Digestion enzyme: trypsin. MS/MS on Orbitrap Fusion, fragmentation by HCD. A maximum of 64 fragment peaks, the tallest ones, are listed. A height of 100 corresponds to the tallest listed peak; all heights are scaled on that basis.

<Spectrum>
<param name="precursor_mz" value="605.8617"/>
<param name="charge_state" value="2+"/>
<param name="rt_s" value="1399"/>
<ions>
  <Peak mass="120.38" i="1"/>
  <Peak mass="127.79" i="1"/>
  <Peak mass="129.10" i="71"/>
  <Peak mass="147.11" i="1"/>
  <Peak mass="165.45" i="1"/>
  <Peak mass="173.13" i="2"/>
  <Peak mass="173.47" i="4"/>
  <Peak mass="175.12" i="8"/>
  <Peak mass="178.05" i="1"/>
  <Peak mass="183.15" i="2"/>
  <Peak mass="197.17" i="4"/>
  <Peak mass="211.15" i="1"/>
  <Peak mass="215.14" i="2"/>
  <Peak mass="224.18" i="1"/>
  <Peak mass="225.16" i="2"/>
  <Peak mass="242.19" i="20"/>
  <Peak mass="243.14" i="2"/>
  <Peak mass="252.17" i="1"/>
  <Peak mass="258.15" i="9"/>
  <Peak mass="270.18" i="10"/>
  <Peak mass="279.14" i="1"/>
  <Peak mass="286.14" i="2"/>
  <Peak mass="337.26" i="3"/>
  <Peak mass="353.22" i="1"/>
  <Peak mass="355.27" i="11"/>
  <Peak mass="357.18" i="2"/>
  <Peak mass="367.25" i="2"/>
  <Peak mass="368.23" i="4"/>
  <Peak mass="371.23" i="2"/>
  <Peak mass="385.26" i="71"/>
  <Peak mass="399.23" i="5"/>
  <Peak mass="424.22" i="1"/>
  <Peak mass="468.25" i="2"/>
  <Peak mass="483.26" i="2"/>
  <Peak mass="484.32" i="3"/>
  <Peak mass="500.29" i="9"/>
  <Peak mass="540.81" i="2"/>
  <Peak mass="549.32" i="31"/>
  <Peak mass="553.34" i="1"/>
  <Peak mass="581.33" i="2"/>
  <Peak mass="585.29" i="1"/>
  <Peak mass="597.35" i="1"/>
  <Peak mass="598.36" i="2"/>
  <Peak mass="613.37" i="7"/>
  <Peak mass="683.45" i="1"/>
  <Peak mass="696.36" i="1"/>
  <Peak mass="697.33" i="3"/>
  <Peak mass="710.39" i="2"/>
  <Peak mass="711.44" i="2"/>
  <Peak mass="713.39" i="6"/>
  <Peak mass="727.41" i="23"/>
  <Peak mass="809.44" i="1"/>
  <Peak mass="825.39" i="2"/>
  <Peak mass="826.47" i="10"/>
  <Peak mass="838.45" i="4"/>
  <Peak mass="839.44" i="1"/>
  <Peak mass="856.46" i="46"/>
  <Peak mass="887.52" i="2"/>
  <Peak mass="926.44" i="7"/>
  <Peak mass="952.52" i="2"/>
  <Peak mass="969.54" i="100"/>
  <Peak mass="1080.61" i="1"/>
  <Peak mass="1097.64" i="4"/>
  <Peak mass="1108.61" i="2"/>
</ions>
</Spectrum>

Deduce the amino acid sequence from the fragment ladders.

The uncharged mass of the precursor at m/z 605.8617 (2+) is 1209.709 Da.

y ions read from the C-terminal end; the starting point is water plus a proton (19.018):
y1 175.12: +156.10 = R
y3 385.26: +210.14 = a gap that fits L/I + P (order open)
y4 500.29: +115.03 = D
y5 613.37: +113.08 = L/I
y6 727.41: +114.04 = N
y7 856.46: +129.05 = E
y8 969.54: +113.08 = L/I
y9 1097.64: +128.10 = K
Delta (MH+ - last y): 113.08 = L/I

From the N-terminus, the b series, with one proton (1.007) as its origin:
b2 242.19: +241.18 = a gap that fits K + L/I (order open)
b3 355.27: +113.08 = L/I
b4 484.32: +129.05 = E
b5 598.36: +114.04 = N
b6 711.44: +113.08 = L/I
b7 826.47: +115.03 = D
Gap between the last b ion and the whole peptide (MH+, less water): 366.24 = residues not identified by this step

That gives LKLENLD{210.14}R; these steps do not settle the rest. I and L are not distinguished.

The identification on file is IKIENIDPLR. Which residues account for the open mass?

Gap 210.14 -> PL (210.137)
Peptide mass: 1209.708 Da (calculated).

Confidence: high
Assignments:
- 175.12: y1
- 385.26: y3
- 500.29: y4
- 613.37: y5
- 727.41: y6
- 856.46: y7
- 969.54: y8
- 1097.64: y9
- 549.32: y9²⁺
- 242.19: b2
- 355.27: b3
- 484.32: b4
- 598.36: b5
- 711.44: b6
- 826.47: b7
- 367.25: y3-H2O
- 368.23: y3-NH3
- 483.26: y4-NH3
- 710.39: y6-NH3
- 838.45: y7-H2O
- 839.44: y7-NH3
- 952.52: y8-NH3
- 1080.61: y9-NH3
- 540.81: y9-NH3²⁺
- 224.18: b2-H2O
- 225.16: b2-NH3
- 337.26: b3-H2O
- 581.33: b5-NH3
- 809.44: b7-NH3
- 683.45: a6
- 597.35: precursor-NH3²⁺
- 183.15: int PL-CO
- 211.15: int PL
- 215.14: int IE-CO
- 243.14: int IE
- 353.22: int KIE-H2O
- 357.18: int IEN
- 371.23: int KIE